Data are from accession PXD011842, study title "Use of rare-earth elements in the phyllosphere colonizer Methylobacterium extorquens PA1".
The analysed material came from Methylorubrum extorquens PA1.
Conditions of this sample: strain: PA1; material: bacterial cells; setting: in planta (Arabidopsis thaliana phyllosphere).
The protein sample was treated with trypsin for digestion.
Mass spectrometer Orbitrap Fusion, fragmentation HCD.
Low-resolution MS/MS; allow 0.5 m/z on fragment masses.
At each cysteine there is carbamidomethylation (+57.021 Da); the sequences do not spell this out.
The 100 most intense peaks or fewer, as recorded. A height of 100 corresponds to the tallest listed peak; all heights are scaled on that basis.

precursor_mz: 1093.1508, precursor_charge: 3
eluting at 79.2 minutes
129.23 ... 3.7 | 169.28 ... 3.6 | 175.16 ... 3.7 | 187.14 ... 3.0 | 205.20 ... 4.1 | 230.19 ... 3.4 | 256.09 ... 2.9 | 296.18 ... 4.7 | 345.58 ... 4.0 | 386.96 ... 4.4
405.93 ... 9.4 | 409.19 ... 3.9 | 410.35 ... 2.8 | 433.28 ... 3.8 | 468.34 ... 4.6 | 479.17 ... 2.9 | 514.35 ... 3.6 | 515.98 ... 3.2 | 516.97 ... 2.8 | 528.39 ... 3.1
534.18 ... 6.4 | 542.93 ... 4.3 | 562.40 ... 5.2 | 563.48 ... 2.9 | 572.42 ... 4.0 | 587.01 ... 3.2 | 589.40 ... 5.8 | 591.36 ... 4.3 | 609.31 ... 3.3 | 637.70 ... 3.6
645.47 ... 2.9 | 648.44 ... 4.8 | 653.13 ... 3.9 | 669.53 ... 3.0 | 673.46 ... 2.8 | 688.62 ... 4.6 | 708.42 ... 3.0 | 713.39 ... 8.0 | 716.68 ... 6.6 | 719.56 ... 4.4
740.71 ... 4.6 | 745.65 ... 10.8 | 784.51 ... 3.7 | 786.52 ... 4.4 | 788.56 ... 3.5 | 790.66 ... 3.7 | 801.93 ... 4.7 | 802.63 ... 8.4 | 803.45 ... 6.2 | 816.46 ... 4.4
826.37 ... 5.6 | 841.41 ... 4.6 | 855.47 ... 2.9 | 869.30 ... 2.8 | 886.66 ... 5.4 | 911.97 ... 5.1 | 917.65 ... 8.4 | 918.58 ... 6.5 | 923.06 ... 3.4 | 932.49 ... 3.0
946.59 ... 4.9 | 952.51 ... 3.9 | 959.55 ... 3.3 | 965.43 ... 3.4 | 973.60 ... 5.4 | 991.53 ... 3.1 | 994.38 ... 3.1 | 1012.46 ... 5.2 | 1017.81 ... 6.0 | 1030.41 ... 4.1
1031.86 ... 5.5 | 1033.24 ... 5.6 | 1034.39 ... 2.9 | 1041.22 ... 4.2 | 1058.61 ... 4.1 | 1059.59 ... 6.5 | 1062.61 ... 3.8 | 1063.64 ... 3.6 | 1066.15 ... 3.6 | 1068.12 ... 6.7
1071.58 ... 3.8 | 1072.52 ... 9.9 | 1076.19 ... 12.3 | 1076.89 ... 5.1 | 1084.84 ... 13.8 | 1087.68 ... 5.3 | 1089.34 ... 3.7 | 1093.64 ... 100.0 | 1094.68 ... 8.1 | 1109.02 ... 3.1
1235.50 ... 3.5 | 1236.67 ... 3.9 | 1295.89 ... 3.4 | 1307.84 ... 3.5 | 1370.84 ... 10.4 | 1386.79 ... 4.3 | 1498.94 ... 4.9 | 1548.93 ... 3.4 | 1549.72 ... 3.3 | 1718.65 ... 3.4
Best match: SGPPSQASEAGNDLGGDFGDLAGM(+15.99)LDGPGGGASGSR
Confidence: fairly high
Next best: nothing close
Modified residues: oxidation on M24 | Theoretical neutral mass: 3276.4225 Da | Intensity explained: 11% | Cleavages seen: 8 of 35 | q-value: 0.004 | Observed mass: 3276.431 Da
Labelled peaks:
175.16: y(1)
515.98: y(12)^2
591.36: y(7)
648.44: y(8)
745.65: y(9)
784.51: y(10)-H2O
802.63: y(10)
841.41: b(9)
917.65: y(11)
952.51: b(11)-NH3
1089.34: y(24)-H2O^2